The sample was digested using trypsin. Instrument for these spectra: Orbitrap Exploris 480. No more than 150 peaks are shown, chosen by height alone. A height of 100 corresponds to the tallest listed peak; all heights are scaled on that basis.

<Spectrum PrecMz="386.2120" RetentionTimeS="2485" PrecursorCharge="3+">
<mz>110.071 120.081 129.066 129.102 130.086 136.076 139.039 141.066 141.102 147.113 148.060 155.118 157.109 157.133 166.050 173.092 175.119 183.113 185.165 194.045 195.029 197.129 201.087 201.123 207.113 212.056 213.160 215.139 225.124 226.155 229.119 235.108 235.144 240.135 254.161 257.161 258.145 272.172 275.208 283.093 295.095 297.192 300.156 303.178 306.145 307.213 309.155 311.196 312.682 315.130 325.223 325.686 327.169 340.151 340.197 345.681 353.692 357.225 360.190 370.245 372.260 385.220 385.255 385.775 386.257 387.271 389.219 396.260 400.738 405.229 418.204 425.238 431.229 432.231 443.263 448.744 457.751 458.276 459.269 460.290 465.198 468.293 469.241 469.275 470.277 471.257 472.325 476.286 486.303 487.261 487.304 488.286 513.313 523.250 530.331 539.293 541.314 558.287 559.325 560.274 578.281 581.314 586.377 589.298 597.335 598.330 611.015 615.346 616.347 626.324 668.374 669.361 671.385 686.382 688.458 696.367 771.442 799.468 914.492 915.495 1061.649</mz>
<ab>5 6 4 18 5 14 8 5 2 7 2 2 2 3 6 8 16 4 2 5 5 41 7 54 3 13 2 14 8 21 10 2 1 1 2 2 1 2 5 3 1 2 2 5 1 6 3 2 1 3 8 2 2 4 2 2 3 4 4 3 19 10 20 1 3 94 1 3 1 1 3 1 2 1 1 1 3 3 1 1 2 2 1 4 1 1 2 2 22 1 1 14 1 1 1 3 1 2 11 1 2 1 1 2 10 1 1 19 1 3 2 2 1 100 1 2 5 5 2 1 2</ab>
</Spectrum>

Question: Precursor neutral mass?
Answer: Mass (neutral) 1155.614 Da, computed as (m/z − 1.00728) × 3.

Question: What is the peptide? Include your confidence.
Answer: ELDIAENPKK, almost certain, 99%

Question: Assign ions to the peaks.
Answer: 686.38 (y6), 486.30 (y4), 372.26 (y3), 615.35 (y5), 129.10 (y1-H2O), 215.14 (a2), 597.34 (y5-H2O), 225.12 (b2-H2O), 147.11 (y1), 799.47 (y7), 130.09 (y1-NH3), 275.21 (y2), 340.15 (b3-H2O), 469.28 (y4-NH3), 315.13 (internal-AEN), 457.75 (y8^2), 669.36 (y6-NH3), 340.20 (internal-NPK), 668.37 (y6-H2O), 468.29 (y4-H2O), 914.49 (y8), 300.16 (internal-DIA), 235.14 (y4-NH3^2), 470.28 (y4-NH3+i), 616.35 (y5+i), 448.74 (y8-H2O^2), 469.24 (internal-ENPK), 915.50 (y8+i), 487.30 (y4+i)

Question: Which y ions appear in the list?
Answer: y1, y2, y3, y4, y5, y6, y7 and y8.

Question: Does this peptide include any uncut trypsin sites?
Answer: The chain stayed uncut after K9, which makes 1.